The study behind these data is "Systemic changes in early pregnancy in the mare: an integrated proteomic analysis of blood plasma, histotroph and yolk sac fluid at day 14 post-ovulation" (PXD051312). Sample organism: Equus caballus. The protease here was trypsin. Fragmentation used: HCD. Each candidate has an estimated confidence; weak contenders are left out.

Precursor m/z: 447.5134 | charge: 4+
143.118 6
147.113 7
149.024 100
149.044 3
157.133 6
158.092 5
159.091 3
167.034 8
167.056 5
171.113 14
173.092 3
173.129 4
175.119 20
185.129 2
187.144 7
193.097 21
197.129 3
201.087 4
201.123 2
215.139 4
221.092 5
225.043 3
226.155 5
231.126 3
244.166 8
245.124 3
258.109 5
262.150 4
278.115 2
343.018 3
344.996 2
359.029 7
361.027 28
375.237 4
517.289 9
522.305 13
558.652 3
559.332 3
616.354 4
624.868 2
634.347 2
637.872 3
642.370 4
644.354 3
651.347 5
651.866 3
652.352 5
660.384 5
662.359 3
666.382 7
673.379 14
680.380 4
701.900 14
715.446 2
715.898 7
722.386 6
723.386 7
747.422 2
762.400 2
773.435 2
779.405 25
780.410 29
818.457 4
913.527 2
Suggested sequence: IAGYRLTVGLTRGGQPK
P(correct): 90%
Close rivals: nothing close
Molecular formula: C79H135N25O22 | Calculated mass: 1786.0214 Da | Precursor error: +1.8 ppm | Matched intensity: 7% | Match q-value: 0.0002 | Source protein: Fibronectin (FN1, Q28377) | Position in protein: 1024-1040 | Order not fixed by the main ion series: G3-V8, G9-T11, R12-Q15
Fragment annotation: 147.113 [y1]; 157.133 [a2]; 185.129 [b2]; 226.155 [y2-H2O]; 244.166 [y2]; 558.652 [y16+++]; 642.370 [y6]; 913.527 [y9]
Further peaks fit a co-eluting peptide: IGAEFLSR, 2+, precursor 446.75. Ions: 171.113 [b2]; 175.119 [y1]; 262.150 [y2]; 375.237 [y3]; 522.305 [y4]; 651.347 [y5]; 722.386 [y6]; 779.405 [y7]